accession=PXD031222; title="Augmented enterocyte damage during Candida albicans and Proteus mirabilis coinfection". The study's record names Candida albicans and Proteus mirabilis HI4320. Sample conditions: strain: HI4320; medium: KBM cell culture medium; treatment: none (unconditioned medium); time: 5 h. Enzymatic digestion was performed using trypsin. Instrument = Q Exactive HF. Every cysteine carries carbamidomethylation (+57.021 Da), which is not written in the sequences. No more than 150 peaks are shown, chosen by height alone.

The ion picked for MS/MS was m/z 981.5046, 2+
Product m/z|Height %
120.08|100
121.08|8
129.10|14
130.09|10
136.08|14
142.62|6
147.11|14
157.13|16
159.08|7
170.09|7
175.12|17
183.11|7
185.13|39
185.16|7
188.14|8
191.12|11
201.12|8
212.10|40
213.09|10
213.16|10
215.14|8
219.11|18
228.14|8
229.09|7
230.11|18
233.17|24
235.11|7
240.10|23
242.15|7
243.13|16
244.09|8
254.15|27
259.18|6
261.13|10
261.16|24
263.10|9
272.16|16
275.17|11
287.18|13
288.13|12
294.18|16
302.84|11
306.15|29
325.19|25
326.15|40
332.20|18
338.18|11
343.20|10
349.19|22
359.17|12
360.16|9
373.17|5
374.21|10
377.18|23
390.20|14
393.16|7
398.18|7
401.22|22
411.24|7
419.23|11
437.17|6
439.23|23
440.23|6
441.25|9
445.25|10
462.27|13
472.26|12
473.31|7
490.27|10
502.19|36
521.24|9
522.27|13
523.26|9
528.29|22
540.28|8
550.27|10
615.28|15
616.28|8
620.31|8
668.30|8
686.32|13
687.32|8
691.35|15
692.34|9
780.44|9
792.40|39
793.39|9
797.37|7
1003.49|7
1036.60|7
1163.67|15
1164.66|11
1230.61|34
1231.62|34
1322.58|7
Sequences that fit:
1. IASAFLEPNNITYSFFK, probability 99%
Modified residues: none; Formula: C94H136N20O26; Monoisotopic mass: 1960.9935 Da; Explained intensity: 54%
Assignments: 147.11 [y1], 294.18 [y2], 441.25 [y3], 528.29 [y4], 691.35 [y5], 792.40 [y6], 1230.61 [y10], 185.13 [b2], 272.16 [b3], 343.20 [b4], 490.27 [b5], 129.10 [y1-18], 130.09 [y1-17], 254.15 [b3-18], 325.19 [b4-18], 472.26 [b5-18], 157.13 [a2], 462.27 [a5], 212.10 [int. ASA-18], 230.11 [int. ASA], 288.13 [int. SAF-18], 306.15 [int. SAF], 326.15 [int. PNN], 332.20 [int. AFL], 377.18 [int. ASAF], 390.20 [int. FLE], 398.18 [int. YSF], 419.23 [int. SAFL], 439.23 [int. PNNI], 540.28 [int. PNNIT], 120.08 [imm(F)], 136.08 [imm(Y)], 121.08 [imm(F) isotope], 440.23 [int. PNNI isotope], 793.39 [y6 isotope], 1231.62 [y10 isotope]